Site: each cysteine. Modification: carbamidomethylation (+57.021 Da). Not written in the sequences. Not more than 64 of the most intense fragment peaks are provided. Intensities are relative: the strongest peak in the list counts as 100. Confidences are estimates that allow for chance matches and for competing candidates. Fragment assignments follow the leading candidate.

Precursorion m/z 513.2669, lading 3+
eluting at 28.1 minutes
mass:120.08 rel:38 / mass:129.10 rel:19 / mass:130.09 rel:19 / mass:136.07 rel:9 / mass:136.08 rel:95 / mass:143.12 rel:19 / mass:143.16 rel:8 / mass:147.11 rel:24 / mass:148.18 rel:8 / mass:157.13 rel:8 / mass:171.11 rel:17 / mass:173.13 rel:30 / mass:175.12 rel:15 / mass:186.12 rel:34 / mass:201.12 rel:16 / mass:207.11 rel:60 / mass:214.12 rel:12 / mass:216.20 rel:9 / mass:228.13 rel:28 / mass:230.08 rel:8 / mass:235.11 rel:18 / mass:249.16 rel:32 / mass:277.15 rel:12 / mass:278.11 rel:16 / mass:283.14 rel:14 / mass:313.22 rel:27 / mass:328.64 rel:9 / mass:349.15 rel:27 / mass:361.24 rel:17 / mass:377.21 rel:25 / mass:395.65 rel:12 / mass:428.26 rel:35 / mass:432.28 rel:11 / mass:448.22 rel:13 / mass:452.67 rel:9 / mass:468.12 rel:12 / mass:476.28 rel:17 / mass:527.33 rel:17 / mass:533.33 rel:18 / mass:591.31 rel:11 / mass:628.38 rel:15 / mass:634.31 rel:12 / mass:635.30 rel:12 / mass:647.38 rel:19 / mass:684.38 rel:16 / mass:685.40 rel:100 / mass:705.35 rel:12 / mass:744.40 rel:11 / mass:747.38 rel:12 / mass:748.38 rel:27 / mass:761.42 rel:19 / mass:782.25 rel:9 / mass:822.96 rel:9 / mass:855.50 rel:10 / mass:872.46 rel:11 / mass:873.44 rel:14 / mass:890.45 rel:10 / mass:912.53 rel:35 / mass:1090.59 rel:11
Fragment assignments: 147.11 (y1), 361.24 (y3), 432.28 (y4), 533.33 (y5), 647.38 (y6), 761.42 (y7), 890.45 (y8), 1090.59 (y10), 235.11 (b2), 349.15 (b3), 448.22 (b4), 129.10 (y1-H2O), 130.09 (y1-NH3), 744.40 (y7-NH3), 872.46 (y8-H2O), 873.44 (y8-NH3), 207.11 (a2), 136.08 (Y immonium)
Likeliest peptide: AYNVSLENNTATLK
Probability: 99%
Mods: none; Molecular formula: C66H108N18O24; Calculated mass: 1536.7784 Da; Mass error: +0.3 ppm; Intensity explained: 35%; Bonds covered: 10 of 13; Observed mass: 1536.779 Da; Stretches of unproven order: A1-Y2, S5-L6, T12-L13

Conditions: Protease used: trypsin. Which instrument and fragmentation? Q Exactive HF and HCD.